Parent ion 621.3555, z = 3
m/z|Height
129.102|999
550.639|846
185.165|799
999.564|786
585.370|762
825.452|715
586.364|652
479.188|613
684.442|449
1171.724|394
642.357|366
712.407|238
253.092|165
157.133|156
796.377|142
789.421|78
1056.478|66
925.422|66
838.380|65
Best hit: LVPEHDPVYKVSIIPR
Conf.: possible
Alternatives: IVPEHDPVYKVSIIPR (possible)
Observed mass: 1861.045 Da
Assigned peaks (best match):
185.165  a2
253.092  int. HD
479.188  int. PEHD
550.639  y14+++
585.370  y5
586.364  y10++
684.442  y6
712.407  y12++
825.452  y14++
1171.724  y10

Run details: Taxon: Pseudomonas putida KT2440. Recorded for this sample: strain: PaW85 (KT2440 isogenic); material: whole cells; genotype: truA deletion; medium: M9 glucose + casamino acids; time: mid-log phase. Proteolytic enzyme: trypsin. The spectra were recorded on LTQ Orbitrap XL.